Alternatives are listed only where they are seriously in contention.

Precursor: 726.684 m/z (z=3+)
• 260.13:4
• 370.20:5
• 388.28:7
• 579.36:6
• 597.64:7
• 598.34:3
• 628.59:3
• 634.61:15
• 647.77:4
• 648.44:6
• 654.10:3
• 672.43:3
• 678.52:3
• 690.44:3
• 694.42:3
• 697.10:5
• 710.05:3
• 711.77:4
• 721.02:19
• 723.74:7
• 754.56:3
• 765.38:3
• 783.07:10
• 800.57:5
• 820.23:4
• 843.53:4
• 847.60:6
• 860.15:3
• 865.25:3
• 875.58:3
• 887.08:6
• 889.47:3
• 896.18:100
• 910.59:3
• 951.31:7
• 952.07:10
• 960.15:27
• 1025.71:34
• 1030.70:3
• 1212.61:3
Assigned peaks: 579.36 (y5+), 694.42 (y6+ +D), 765.38 (y7+ +A), 654.10 (y12++), 754.56 (y14++ +NS), 783.07 (y15++ +G), 847.60 (y16++ +E), 896.18 (y17++ +P), 960.15 (y18++ +Q), 1025.71 (y19++ +M), 260.13 (b2+ +KM), 388.28 (b3+ +Q), 800.57 (b15++), 634.61 (y18-H2O+++), 370.20 (b3-H2O+), 721.02 (parent-H2O+++)
Sequence: KMQPEGNSLGSQRADSMSVR, very high, 99%
Modifications: none; Formula: C86H148N30O32S2; Bonds covered: 10 of 19; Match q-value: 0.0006; Organism: Pogona vitticeps; Observed mass: 2177.030 Da; Residues the ladder does not order: N7-S8, L9-R13, S16-R20

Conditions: Material from Pogona vitticeps was analysed. Tissue homogenized in RIPA buffer with protease inhibitors, trypsin digestion, nanoLC C18 60 min gradient, Orbitrap Fusion Lumos positive DDA, HCD with ion-trap MS2, label-free quantification, Mascot search. The sample was digested using trypsin. Acquisition was done on Orbitrap Fusion Lumos. Fragment masses are of low resolution, good to about 0.5 m/z.